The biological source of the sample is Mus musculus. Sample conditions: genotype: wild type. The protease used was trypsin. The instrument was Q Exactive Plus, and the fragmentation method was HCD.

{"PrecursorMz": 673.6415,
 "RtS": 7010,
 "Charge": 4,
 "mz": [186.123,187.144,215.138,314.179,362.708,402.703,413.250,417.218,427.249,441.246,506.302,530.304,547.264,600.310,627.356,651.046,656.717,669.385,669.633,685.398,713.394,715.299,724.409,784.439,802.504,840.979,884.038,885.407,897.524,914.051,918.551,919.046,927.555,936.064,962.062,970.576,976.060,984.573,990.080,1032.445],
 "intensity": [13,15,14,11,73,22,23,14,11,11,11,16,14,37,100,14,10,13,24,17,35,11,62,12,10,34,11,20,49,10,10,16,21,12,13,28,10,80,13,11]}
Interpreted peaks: 417.218 is y4 | 530.304 is y5 | 627.356 is y6 | 314.179 is y6 2+ | 724.409 is y7 | 362.708 is y7 2+ | 784.439 is y14 2+ | 840.979 is y15 2+ | 897.524 is y16 2+ | 990.080 is y17 2+ | 600.310 is b5 | 713.394 is b6 | 506.302 is b8 2+ | 802.504 is b13 2+ | 884.038 is b14 2+ | 927.555 is b15 2+ | 984.573 is b16 2+ | 656.717 is b16 3+ | 441.246 is b7-NH3 2+ | 918.551 is b15-H2O 2+ | 919.046 is b15-NH3 2+ | 976.060 is b16-NH3 2+ | 685.398 is a6 | 669.385 is prec-NH3 4+ | 669.633 is prec-NH3 4+ 13C
Possible sequences:
1) RVESQLK(+57.02)ILIRPLYSNPPLNGAR, strong
Mods: carbamidomethylation on K7
Formula: C120H203N37O33
Calculated mass: 2690.5344 Da
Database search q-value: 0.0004
Neutral mass: 2690.537 Da